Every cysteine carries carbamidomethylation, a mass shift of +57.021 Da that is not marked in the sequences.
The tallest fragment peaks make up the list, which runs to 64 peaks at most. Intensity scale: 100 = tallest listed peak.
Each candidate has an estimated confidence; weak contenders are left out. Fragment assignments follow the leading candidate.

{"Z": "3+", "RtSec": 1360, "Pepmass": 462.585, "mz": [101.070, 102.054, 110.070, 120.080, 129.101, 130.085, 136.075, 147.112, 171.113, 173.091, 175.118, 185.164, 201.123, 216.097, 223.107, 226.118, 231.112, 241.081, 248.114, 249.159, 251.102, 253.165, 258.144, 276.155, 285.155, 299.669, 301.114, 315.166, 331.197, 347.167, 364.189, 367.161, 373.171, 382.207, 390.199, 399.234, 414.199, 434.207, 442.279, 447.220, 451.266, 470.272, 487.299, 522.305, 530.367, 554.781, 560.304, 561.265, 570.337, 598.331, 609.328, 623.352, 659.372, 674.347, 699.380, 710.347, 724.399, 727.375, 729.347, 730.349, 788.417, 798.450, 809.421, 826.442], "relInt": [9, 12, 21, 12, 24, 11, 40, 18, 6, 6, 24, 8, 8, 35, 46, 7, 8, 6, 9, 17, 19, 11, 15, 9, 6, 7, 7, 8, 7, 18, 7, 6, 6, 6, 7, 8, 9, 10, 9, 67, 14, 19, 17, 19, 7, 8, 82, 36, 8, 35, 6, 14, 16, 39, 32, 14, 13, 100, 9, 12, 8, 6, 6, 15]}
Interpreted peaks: 147.112 = y(1), 276.155 = y(2), 390.199 = y(3), 447.220 = y(4), 560.304 = y(5), 659.372 = y(6), 788.417 = y(7), 399.234 = b(3), 470.272 = b(4), 598.331 = b(5), 299.669 = b(5)++, 727.375 = b(6), 364.189 = b(6)++, 826.442 = b(7), 129.101 = y(1)-H2O, 130.085 = y(1)-NH3, 258.144 = y(2)-H2O, 373.171 = y(3)-NH3, 253.165 = b(2)-NH3, 382.207 = b(3)-NH3, 710.347 = b(6)-NH3, 809.421 = b(7)-NH3, 442.279 = a(4), 570.337 = a(5), 699.380 = a(6), 798.450 = a(7), 171.113 = internal LG, 285.155 = internal LGN, 301.114 = internal GNE, 414.199 = internal LGNE, 101.070 = imm(Q), 102.054 = imm(E)
Putative peptide: IREAQEVLGNEK - 0.99
PTMs: none; Molecular formula: C58H100N18O21; Theoretical neutral mass: 1384.7310 Da; Protein: DnaJ domain-containing protein (TGME49_226068, A0A125YK57); Location: 99-110; Taxon: Toxoplasma gondii; Order not fixed by the main ion series: I1-E3
Looks chimeric with: EATTAYLR [z=2] - 175.118 = y(1), 451.266 = y(3), 522.305 = y(4), 623.352 = y(5), 724.399 = y(6)

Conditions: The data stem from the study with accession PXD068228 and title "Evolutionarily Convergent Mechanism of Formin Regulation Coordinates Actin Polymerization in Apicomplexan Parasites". Sample: Toxoplasma gondii ME49. Experimental condition: strain: ME49; extract: in-gel tryptic digest. The peptides result from digestion with trypsin. Spectra from Orbitrap Eclipse.